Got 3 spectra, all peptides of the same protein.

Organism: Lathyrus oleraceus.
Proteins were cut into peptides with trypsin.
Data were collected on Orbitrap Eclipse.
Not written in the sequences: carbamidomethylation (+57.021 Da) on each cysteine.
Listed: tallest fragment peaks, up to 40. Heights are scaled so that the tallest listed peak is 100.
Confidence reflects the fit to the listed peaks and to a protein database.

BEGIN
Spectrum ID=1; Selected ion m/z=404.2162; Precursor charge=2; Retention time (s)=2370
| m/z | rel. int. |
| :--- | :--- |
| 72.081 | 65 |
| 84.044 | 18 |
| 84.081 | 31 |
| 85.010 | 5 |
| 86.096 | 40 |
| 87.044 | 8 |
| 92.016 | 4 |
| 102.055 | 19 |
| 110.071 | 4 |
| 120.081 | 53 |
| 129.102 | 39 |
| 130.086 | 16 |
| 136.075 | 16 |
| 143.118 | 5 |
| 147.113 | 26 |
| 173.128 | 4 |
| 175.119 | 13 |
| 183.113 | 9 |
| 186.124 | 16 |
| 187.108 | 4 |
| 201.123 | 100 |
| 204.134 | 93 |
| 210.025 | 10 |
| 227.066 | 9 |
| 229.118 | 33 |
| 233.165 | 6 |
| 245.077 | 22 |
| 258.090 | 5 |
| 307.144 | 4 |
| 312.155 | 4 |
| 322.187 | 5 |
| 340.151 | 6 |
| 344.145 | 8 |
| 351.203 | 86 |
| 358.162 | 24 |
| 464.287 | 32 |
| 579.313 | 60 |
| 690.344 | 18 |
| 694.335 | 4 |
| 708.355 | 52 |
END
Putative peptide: VEDLFGK (prob. 0.99)
Marked peaks: {"Imm-V": 72.08, "Imm-E-H2O": 84.04, "Imm-K-NH3": 84.08, "Imm-L/I": 86.10, "Imm-E": 102.06, "Imm-F": 120.08, "y1-H2O": 129.10, "y1-NH3": 130.09, "y1": 147.11, "y2-H2O": 186.12, "y2-NH3": 187.11, "a2": 201.12, "y2": 204.13, "int. ED-H2O": 227.07, "b2": 229.12, "int. ED": 245.08, "int. EDL-H2O": 340.15, "b3": 344.15, "y3": 351.20, "int. EDL": 358.16, "y4": 464.29, "y5": 579.31, "y6-H2O": 690.34, "y6": 708.36}

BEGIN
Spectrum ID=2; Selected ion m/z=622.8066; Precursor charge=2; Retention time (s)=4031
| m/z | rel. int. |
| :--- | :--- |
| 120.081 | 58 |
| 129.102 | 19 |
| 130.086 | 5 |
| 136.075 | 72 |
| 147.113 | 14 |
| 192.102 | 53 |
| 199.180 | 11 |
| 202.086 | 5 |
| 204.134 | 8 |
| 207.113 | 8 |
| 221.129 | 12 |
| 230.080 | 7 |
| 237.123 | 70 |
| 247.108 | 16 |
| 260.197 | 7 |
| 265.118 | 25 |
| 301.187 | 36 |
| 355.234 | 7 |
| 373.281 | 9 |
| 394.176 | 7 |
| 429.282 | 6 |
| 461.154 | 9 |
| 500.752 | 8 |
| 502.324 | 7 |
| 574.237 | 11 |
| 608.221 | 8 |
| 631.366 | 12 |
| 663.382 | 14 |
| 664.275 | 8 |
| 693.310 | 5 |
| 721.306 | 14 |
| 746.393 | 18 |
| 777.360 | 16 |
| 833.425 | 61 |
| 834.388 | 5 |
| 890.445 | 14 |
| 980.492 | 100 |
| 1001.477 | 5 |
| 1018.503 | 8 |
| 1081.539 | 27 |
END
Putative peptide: YTFSDEELIK (prob. 0.99)
Marked peaks: {"Imm-F": 120.08, "y1-H2O": 129.10, "y1-NH3": 130.09, "Imm-Y": 136.08, "y1": 147.11, "a2": 237.12, "b2-H2O": 247.11, "y2": 260.20, "b2": 265.12, "y3": 373.28, "b3-H2O": 394.18, "int. SDEE": 461.15, "y4": 502.32, "y5": 631.37, "y6": 746.39, "y7": 833.43, "y8": 980.49, "y9": 1081.54}

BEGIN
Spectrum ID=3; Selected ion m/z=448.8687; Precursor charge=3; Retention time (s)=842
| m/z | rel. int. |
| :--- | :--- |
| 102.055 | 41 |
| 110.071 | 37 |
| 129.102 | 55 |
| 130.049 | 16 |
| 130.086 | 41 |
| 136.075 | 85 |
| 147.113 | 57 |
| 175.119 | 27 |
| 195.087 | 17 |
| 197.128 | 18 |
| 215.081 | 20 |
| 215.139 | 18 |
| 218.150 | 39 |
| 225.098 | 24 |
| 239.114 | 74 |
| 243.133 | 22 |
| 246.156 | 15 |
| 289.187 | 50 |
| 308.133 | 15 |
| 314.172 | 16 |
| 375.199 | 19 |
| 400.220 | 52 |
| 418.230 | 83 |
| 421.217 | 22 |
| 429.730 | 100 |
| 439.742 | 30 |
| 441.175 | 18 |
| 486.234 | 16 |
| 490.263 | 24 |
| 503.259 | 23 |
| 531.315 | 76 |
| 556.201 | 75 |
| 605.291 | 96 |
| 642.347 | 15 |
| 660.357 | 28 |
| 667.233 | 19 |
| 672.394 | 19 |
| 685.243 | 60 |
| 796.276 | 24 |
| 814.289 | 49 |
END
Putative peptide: THSDDEEIEAAK (prob. 0.99)
Marked peaks: {"Imm-E": 102.06, "Imm-H": 110.07, "y1-H2O": 129.10, "y1-NH3": 130.09, "y1": 147.11, "int. EI-CO": 215.14, "y2": 218.15, "int. HS": 225.10, "b2": 239.11, "int. EI": 243.13, "y3": 289.19, "b3-H2O": 308.13, "int. IEA": 314.17, "y4-H2O": 400.22, "y4": 418.23, "b4": 441.18, "y5": 531.32, "b5": 556.20, "y6-H2O": 642.35, "y6": 660.36, "b6-H2O": 667.23, "b6": 685.24, "b7-H2O": 796.28, "b7": 814.29}

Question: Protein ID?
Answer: transaldolase (KIW84_042157, A0A9D5AMD5, Pisum sativum).

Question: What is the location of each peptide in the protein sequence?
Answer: THSDDEEIEAAK (250-261), YTFSDEELIK (343-352), VEDLFGK (384-390).

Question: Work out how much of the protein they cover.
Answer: Residues covered: 29; residues in the protein: 397; coverage: 7%.